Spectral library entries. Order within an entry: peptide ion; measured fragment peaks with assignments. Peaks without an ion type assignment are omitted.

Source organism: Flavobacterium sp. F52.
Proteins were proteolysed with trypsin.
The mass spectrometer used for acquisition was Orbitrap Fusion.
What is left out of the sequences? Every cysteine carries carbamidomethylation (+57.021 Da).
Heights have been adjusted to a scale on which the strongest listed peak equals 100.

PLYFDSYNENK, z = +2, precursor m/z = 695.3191
```
{374.21, 68} b3
{390.20, 21} y3
{636.30, 34} b5
{667.30, 26} y5
{754.33, 36} y6
{869.36, 82} y7
{1016.43, 60} y8
{1179.49, 100} y9
```
Probability correct: 99%

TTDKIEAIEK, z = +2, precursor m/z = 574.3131
```
{258.15, 29} y2-H2O
{276.16, 32} y2
{314.17, 9} int IEA
{407.24, 10} y7-NH3++
{415.75, 15} y7++
{442.27, 12} y4-H2O
{460.27, 19} y4
{473.26, 39} y8++
{486.26, 9} int DKIE
{523.79, 52} y9++
{541.29, 17} b5-H2O
{559.31, 35} b5
{565.30, 45} parent-H2O++
{589.32, 46} y5
{688.35, 22} b6
{702.40, 100} y6
{759.38, 68} b7
{830.50, 27} y7
{872.47, 32} b8
{945.52, 56} y8
```
Probability correct: 99%